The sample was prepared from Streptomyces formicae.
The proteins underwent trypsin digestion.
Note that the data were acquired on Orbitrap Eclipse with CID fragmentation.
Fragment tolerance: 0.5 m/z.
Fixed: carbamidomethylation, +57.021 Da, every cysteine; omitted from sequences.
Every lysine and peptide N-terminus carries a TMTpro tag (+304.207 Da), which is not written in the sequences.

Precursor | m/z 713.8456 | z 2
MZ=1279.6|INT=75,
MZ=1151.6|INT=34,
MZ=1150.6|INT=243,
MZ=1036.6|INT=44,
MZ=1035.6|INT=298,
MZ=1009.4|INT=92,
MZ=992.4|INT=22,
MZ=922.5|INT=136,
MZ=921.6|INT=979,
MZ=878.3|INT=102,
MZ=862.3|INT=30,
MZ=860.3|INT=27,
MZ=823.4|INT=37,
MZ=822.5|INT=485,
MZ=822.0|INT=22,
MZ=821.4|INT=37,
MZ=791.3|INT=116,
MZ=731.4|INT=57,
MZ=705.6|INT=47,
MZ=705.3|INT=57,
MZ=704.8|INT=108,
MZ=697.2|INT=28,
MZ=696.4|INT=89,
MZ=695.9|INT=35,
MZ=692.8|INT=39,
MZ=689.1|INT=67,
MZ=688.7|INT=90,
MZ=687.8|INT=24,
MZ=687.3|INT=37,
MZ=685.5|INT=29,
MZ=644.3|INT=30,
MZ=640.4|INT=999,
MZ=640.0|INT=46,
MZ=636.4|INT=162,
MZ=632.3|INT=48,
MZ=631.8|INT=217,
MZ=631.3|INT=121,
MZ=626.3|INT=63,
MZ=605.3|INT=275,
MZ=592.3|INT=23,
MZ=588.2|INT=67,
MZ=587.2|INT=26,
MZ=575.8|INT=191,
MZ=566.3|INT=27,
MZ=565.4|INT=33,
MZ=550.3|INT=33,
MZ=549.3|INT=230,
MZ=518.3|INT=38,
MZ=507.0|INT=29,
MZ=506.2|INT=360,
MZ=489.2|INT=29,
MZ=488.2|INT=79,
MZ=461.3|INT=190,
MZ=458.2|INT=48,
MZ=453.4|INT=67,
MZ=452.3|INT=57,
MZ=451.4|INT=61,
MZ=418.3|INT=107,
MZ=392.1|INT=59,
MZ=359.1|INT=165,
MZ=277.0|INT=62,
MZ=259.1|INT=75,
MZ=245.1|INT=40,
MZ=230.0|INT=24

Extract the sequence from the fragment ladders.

The neutral mass of the precursor (m/z 713.8456, 2+) is 1425.677 Da.

y ions, from the C-terminus, starting at water plus a proton (19.018):
y2 277.0: +258.0 = perhaps E + E
y3 392.1: +115.1 = D
y4 506.2: +114.1 = N
y5 605.3: +99.1 = V
y6 791.3: +186.0 = W
y7 878.3: +87.0 = S
y8 1009.4: +131.1 = M
Whole peptide (MH+) minus the last y ion: 417.3 = L/I with the terminal +304.21

Reading from the N-terminal end, the b series starts at a proton (1.007):
b1 418.3: +417.3 = L/I with the terminal +304.21
b2 549.3: +131.0 = M
b3 636.4: +87.1 = S
b4 822.5: +186.1 = W
b5 921.6: +99.1 = V
b6 1035.6: +114.0 = N
b7 1150.6: +115.0 = D
b8 1279.6: +129.0 = E
(MH+ - H2O) less the final b ion: 129.1 = E

LMSWVNDEE, calculated mass 1425.677 Da, is the peptide that was matched. The masses do not tell L from I, so that choice is not read from the ladders.

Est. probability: 99%
Fragment annotation: 277.0 -> y2, 392.1 -> y3, 506.2 -> y4, 605.3 -> y5, 791.3 -> y6, 878.3 -> y7, 1009.4 -> y8, 418.3 -> b1, 549.3 -> b2, 636.4 -> b3, 822.5 -> b4, 921.6 -> b5, 1035.6 -> b6, 1150.6 -> b7, 1279.6 -> b8, 259.1 -> y2-H2O, 488.2 -> y4-H2O, 587.2 -> y5-H2O, 588.2 -> y5-NH3, 860.3 -> y7-H2O, 992.4 -> y8-NH3, 704.8 -> parent-H2O^2, 550.3 -> b2 13C, 823.4 -> b4 13C, 922.5 -> b5 13C, 1036.6 -> b6 13C, 1151.6 -> b7 13C